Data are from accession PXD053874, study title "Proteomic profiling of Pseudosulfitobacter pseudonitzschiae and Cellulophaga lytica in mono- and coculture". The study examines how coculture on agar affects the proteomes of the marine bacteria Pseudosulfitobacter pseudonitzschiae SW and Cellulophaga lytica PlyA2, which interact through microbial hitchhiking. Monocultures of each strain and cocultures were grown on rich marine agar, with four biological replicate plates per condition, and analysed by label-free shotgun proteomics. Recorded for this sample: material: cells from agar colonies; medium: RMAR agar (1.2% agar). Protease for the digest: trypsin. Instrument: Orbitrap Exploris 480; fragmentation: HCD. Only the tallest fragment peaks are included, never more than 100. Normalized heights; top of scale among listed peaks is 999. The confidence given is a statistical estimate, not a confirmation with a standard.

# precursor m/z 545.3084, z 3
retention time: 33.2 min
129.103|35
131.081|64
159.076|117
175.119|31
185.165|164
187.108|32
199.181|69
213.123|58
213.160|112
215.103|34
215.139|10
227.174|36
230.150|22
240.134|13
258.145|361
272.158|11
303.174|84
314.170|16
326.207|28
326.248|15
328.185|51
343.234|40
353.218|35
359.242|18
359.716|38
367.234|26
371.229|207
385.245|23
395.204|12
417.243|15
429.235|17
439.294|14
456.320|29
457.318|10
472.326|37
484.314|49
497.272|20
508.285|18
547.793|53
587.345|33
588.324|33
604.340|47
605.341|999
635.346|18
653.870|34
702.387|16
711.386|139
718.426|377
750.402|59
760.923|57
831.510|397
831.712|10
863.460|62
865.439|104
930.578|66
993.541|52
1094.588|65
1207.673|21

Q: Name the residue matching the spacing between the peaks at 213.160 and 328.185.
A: The gap equals 115.025 and corresponds to aspartate (D), which has a residue mass of 115.027.

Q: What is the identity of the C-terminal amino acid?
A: R (arginine).

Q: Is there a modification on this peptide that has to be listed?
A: No, none to report.

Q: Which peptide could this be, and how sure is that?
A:
- IVDVLTKDYDIIAR (90%)

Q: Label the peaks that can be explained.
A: y1 = 175.12, y3 = 359.24, y4 = 472.33, y5 = 587.35, y6 = 750.40, y7 = 865.44, y8 = 993.54, y8²⁺ = 497.27, y9 = 1094.59, y9²⁺ = 547.79, y10 = 1207.67, y10²⁺ = 604.34, y11²⁺ = 653.87, y12²⁺ = 711.39, y13²⁺ = 760.92, b2 = 213.16, b3 = 328.19, b7²⁺ = 385.25, y12-H2O²⁺ = 702.39, a2 = 185.17, internal-VDV = 314.17, internal-LTK = 343.23, internal-DVLT = 429.24
Further peaks fit a co-eluting peptide: SAVLLPLGYR (2+), giving b2 = 159.08, b3 = 258.15, b4 = 371.23, y3 = 395.20, b5 = 484.31, y4 = 508.29, y5 = 605.34, y6 = 718.43, y7 = 831.51, y8 = 930.58